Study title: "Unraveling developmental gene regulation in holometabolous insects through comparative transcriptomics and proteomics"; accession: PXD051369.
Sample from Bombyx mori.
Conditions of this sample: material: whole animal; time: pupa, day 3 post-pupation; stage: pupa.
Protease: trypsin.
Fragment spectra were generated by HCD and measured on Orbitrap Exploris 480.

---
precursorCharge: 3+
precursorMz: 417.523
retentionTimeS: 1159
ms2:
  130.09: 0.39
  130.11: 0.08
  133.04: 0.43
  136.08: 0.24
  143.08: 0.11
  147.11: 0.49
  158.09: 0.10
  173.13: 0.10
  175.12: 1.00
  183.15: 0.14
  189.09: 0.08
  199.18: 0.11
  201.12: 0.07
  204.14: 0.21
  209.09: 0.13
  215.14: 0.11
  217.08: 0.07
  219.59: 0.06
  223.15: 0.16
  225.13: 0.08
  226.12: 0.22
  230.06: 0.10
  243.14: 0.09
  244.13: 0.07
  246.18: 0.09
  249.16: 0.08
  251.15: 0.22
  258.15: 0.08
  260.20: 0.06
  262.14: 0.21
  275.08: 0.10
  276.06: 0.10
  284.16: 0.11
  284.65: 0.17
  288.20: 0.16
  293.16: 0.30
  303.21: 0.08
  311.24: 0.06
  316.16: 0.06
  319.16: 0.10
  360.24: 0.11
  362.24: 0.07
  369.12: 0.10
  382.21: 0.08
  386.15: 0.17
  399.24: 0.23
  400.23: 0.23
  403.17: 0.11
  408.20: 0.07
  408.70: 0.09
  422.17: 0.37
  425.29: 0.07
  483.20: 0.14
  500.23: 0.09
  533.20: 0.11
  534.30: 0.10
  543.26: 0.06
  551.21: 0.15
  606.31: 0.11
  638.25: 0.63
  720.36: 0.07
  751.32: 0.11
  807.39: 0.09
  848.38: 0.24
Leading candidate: C(+57.02)NKPISEC(+57.02)DK (prob. 0.99)
Chemical formula: C49H83N15O19S2
Monoisotopic mass: 1249.5431 Da
Share of listed intensity explained: 37%
Cleavages seen: 8 of 9
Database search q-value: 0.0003
From protein: Odorant binding protein (A0A8R1WJM8)
Species: Bombyx mori
Neutral mass: 1249.547 Da
Order not shown by the fragments: C1-N2
Assigned peaks:
130.09 → y(1)-NH3
133.04 → a(1)
147.11 → y(1)
244.13 → y(2)-H2O
262.14 → y(2)
275.08 → b(2)
386.15 → b(3)-NH3
403.17 → b(3)
422.17 → y(3)
483.20 → b(4)-NH3
500.23 → b(4)
533.20 → y(4)-H2O
551.21 → y(4)
638.25 → y(5)
751.32 → y(6)
848.38 → y(7)